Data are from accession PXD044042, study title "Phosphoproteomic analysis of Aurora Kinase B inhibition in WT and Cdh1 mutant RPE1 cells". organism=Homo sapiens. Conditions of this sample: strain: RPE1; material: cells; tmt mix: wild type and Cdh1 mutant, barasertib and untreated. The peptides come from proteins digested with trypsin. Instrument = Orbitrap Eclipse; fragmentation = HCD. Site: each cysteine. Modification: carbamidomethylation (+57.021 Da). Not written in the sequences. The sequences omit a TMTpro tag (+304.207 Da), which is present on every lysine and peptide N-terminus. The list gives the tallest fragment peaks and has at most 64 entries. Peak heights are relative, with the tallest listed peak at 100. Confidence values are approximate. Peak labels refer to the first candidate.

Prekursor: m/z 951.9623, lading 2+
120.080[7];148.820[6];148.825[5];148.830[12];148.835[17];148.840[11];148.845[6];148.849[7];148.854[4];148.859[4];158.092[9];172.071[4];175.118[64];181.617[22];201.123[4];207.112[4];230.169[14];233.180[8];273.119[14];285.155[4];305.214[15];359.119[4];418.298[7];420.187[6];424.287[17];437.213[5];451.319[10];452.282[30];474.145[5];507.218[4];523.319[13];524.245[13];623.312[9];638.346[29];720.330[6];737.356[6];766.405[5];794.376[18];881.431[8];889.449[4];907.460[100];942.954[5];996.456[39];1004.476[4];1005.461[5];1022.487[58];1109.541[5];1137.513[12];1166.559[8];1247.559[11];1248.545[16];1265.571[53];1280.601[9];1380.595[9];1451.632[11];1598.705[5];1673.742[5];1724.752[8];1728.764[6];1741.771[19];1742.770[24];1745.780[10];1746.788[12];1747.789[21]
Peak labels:
175.118  y1
437.213  y3
524.245  y4
623.312  y5
737.356  y6
794.376  y7
907.460  y8
1022.487  y9
1137.513  y10
1265.571  y11
1380.595  y12
1451.632  y13
452.282  b1
523.319  b2
638.346  b3
766.405  b4
881.431  b5
996.456  b6
1109.541  b7
1166.559  b8
1280.601  b9
158.092  y1-NH3
273.119  y2-NH3
420.187  y3-NH3
507.218  y4-NH3
720.330  y6-NH3
889.449  y8-H2O
1004.476  y9-H2O
1005.461  y9-NH3
1247.559  y11-H2O
1248.545  y11-NH3
424.287  a1
942.954  precursor-H2O^2+
172.071  int. GN
285.155  int. IGN
359.119  int. DQD
474.145  int. DQDD
120.080  imm F
305.214  intact tag
Leading candidate: FADQDDIGNVSFDR
Confidence in the match: confident
Elemental formula: C76[13C]7H124N20[15N]2O29
Calculated monoisotopic mass: 1901.9080 Da
Error: +1.1 ppm
Share of listed intensity explained: 72%
Bond coverage: 12 of 13
Protein match: Serine/threonine-protein phosphatase 6 regulatory subunit 3 (PPP6R3, Q5H9R7)
Taxon: Homo sapiens
Observed mass: 1901.910 Da